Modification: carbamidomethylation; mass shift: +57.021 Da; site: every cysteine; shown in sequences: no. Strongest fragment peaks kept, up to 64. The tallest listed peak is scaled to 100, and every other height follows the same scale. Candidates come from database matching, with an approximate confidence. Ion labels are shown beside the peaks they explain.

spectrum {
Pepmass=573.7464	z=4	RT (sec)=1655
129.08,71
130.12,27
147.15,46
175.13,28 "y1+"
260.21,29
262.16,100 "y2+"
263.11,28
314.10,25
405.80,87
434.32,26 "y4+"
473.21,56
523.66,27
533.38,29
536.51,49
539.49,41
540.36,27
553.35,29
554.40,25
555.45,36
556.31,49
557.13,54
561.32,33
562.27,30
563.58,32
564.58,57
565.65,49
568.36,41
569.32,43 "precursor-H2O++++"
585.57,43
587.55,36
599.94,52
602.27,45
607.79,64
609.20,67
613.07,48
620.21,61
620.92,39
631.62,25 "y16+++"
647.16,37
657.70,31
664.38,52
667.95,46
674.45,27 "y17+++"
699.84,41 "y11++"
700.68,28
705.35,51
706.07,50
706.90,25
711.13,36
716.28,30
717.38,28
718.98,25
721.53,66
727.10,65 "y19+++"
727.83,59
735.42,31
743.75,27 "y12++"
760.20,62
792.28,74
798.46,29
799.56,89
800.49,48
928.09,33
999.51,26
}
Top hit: LGTEGDHPSYM(ox)YDGYRGDSR, very strong
Molecular formula: C96H138N28O36S; Share of listed intensity explained: 14%; Bond coverage: 8 of 19; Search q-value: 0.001; Protein: Uncharacterized protein (TGME49_258090, S8GBZ2); Protein positions: 835-854; Organism: Toxoplasma gondii; Stretches of unproven order: G2-T3, G5-P8, Y10-R16, G17-D18

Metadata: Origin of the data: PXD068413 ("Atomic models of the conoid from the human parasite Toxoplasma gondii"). Source species: Toxoplasma gondii. Digest: trypsin. Note that the instrument was Orbitrap Eclipse. Fragment tolerance: 0.5 m/z.